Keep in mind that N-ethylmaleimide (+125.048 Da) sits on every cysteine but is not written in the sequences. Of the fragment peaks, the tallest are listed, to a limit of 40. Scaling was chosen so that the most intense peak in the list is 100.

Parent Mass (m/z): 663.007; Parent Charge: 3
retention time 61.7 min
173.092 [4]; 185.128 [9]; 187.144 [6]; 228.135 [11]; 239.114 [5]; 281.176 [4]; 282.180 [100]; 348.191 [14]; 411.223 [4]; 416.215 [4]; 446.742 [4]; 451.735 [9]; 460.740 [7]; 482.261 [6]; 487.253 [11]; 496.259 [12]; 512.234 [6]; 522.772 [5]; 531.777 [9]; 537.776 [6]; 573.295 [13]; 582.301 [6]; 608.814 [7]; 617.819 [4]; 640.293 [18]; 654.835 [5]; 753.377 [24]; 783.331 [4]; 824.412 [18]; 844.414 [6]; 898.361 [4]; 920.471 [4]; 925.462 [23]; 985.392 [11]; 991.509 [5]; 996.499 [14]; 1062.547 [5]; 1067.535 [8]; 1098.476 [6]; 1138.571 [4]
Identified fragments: 185.128: y1, 282.180: y2, 512.234: y4, 640.293: y5, 753.377: y6, 824.412: y7, 925.462: y8, 996.499: y9, 1067.535: y10, 1138.571: y11, 239.114: b2, 920.471: b8, 460.740: b8++, 991.509: b9, 496.259: b9++, 1062.547: b10, 531.777: b10++, 582.301: b11++, 617.819: b12++, 416.215: b7-H2O++, 451.735: b8-H2O++, 487.253: b9-H2O++, 522.772: b10-H2O++, 573.295: b11-H2O++, 608.814: b12-H2O++, 844.414: b16-H2O++, 173.092: int. TA
Possible peptides:
- HTK[Label:13C(6)15N(2)]PEFTAAATALQDDPR[Label:13C(6)15N(4)], 99%
Molecular formula: C73[13C]12H133N19[15N]6O29 | Intensity explained: 80% | Bonds covered: 11 of 17 | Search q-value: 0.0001 | Precursor neutral mass: 1985.999 Da

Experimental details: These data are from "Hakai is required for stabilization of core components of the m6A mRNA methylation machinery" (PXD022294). Species of origin: Drosophila melanogaster. For digestion, trypsin was used. These are HCD spectra acquired on Q Exactive Plus.